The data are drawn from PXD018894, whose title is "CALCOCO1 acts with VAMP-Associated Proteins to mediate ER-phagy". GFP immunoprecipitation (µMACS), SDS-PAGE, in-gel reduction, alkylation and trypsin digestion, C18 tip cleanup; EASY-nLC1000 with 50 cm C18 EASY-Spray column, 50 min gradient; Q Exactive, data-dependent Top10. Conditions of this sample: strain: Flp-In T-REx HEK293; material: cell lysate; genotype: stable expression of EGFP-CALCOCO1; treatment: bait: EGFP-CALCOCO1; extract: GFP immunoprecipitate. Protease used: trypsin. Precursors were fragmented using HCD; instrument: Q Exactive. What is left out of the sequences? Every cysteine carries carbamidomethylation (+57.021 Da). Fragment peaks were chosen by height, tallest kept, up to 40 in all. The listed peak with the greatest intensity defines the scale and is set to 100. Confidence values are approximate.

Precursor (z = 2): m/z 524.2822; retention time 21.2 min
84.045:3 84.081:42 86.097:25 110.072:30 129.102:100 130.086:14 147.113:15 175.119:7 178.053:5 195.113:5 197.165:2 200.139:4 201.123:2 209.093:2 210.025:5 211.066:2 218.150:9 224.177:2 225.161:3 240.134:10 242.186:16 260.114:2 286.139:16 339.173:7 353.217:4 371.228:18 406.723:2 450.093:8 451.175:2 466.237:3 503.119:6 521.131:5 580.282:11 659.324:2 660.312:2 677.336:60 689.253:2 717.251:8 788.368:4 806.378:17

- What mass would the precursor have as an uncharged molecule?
  Neutral mass = 2 × (m/z − 1.00728) = 1046.550 Da.

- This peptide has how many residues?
  Residue count: 10.

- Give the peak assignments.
  84.045 is E-H2O immonium | 84.081 is K-NH3 immonium | 86.097 is L/I immonium | 175.119 is y1 | 224.177 is b2-H2O | 225.161 is b2-NH3 | 242.186 is b2 | 339.173 is y7^2 | 353.217 is b3-H2O | 371.228 is b3 | 466.237 is y4 | 580.282 is y6 | 659.324 is y7-H2O | 660.312 is y7-NH3 | 677.336 is y7 | 788.368 is y8-H2O | 806.378 is y8

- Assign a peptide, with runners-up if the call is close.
  1. LKEPGGGSFR: strong

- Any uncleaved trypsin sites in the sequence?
  1, C-terminal to K2.

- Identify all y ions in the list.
  y1, y4, y6, y7 and y8.

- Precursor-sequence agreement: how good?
  Against the calculated m/z of 524.2827, the error is -1.0 ppm.